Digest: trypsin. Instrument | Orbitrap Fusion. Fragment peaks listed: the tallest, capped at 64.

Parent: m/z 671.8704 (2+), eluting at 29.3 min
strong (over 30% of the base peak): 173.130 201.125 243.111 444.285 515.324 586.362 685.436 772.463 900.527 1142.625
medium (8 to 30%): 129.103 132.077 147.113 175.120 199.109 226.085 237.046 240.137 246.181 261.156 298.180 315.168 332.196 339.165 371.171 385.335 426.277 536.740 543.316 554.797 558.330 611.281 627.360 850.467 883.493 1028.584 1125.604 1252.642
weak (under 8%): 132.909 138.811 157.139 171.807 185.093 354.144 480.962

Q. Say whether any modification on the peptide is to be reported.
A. No modification to report.

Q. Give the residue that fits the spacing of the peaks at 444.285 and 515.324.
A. Delta = 71.039; match: alanine (A) (residue mass 71.037).

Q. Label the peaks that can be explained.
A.
147.113 → y1
246.181 → y2
444.285 → y4
515.324 → y5
586.362 → y6
685.436 → y7
772.463 → y8
900.527 → y9
1028.584 → y10
1142.625 → y11
201.125 → b2
315.168 → b3
129.103 → y1-H2O
426.277 → y4-H2O
883.493 → y9-NH3
1125.604 → y11-NH3
173.130 → a2
199.109 → internal-PT
240.137 → internal-AAP
243.111 → internal-NQ
298.180 → internal-PTV
371.171 → internal-NQQ

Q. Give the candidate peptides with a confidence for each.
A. TVNQQSVAAPTVK - 99%